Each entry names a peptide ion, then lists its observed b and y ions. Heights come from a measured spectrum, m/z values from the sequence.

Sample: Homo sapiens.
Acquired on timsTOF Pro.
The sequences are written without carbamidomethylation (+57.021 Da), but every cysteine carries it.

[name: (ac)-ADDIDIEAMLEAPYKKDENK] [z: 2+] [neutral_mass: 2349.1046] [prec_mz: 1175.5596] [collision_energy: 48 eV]
{1665.815, 913} y14+
{1221.611, 431} y10+
{1129.508, 465} b10+
{1092.568, 224} y9+
{924.479, 172} y7+
{885.384, 723} b8+
{814.346, 172} b7+
{685.304, 465} b6+
{633.320, 448} y5+
{572.220, 999} b5+
{505.225, 413} y4+
{457.193, 551} b4+
{390.198, 448} y3+
{344.109, 431} b3+

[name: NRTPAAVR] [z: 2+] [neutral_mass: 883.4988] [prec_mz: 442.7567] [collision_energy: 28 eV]
{710.394, 111} b7+
{614.362, 533} y6+
{611.326, 744} b6+
{540.289, 244} b5+
{513.314, 999} y5+
{416.262, 455} y4+
{372.199, 333} b3+

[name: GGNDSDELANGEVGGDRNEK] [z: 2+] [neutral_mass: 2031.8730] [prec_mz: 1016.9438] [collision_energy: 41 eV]
{1487.588, 220} b16+
{1060.502, 260} y10+
{1003.480, 110} y9+
{874.438, 210} y8+
{788.306, 130} b8+
{775.369, 320} y7+
{661.326, 999} y5+
{546.299, 110} y4+
{546.179, 260} b6+
{390.198, 340} y3+

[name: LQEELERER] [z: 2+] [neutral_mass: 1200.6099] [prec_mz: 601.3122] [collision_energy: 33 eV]
{1027.505, 676} b8+
{960.474, 430} y7+
{742.362, 860} b6+
{702.389, 999} y5+
{500.235, 338} b4+
{460.263, 338} y3+
{371.193, 907} b3+
{304.162, 645} y2+

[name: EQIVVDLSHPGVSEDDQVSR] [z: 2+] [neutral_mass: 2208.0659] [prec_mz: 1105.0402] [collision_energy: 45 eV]
{1325.608, 374} y12+
{1274.674, 261} b12+
{1188.549, 513} y11+
{1091.496, 191} y10+
{1021.531, 209} b9+
{935.406, 339} y8+
{884.472, 87} b8+
{719.332, 608} y6+
{684.356, 261} b6+
{604.305, 565} y5+
{569.329, 191} b5+
{489.278, 87} y4+
{470.261, 460} b4+
{371.193, 417} b3+
{361.219, 356} y3+
{258.108, 999} b2+

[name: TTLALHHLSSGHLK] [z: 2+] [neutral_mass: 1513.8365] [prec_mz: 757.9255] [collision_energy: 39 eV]
{1255.654, 125} b12+
{1199.664, 537} y11+
{1128.627, 162} y10+
{1015.543, 500} y9+
{887.510, 575} b8+
{878.484, 986} y8+
{774.426, 150} b7+
{741.425, 837} y7+
{637.367, 999} b6+
{628.341, 912} y6+
{541.309, 674} y5+
{500.308, 150} b5+
{454.277, 262} y4+
{397.256, 874} y3+
{387.224, 887} b4+
{316.187, 250} b3+
{260.197, 612} y2+
{203.103, 999} b2+

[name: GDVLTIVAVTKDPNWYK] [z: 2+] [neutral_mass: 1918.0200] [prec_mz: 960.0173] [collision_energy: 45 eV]
{1609.858, 212} b15+
{1320.695, 218} y11+
{1221.626, 331} y10+
{1212.683, 331} b12+
{1150.589, 218} y9+
{1051.521, 701} y8+
{969.562, 66} b10+
{950.473, 218} y7+
{868.514, 165} b9+
{822.378, 311} y6+
{769.445, 324} b8+
{707.351, 496} y5+
{698.408, 377} b7+
{599.340, 185} b6+
{496.255, 192} y3+
{486.256, 999} b5+
{385.208, 152} b4+
{310.176, 192} y2+
{272.124, 172} b3+

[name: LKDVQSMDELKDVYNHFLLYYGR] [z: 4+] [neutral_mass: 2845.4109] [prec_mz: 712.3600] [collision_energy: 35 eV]
{1402.688, 215} b12+
{1196.076, 215} y19++
{1182.605, 56} y9+
{1145.083, 152} b19++
{1132.046, 277} y18++
{1088.541, 277} b18++
{1088.530, 220} y17++
{1068.562, 147} y8+
{1046.482, 124} b9+
{1023.010, 141} y16++
{965.497, 344} y15++
{958.465, 339} b16++
{931.504, 384} y7+
{917.440, 130} b8+
{900.975, 367} y14++
{889.935, 305} b15++
{844.433, 598} y13++
{832.914, 288} b14++
{802.413, 56} b7+
{784.435, 807} y6+
{780.386, 288} y12++
{751.382, 113} b13++
{722.872, 429} y11++
{701.848, 316} b12++
{673.338, 356} y10++
{671.372, 130} b6+
{671.351, 999} y5+
{644.334, 243} b11++
{591.806, 350} y9++
{584.340, 56} b5+
{558.267, 898} y4+
{534.785, 237} y8++
{523.745, 333} b9++
{456.282, 350} b4+
{395.204, 152} y3+
{357.213, 293} b3+

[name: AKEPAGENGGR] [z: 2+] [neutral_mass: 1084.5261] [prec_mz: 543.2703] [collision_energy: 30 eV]
{886.401, 321} y9+
{757.359, 999} y8+
{660.306, 394} y7+
{589.269, 358} y6+
{426.235, 192} b4+
{403.205, 220} y4+
{329.182, 440} b3+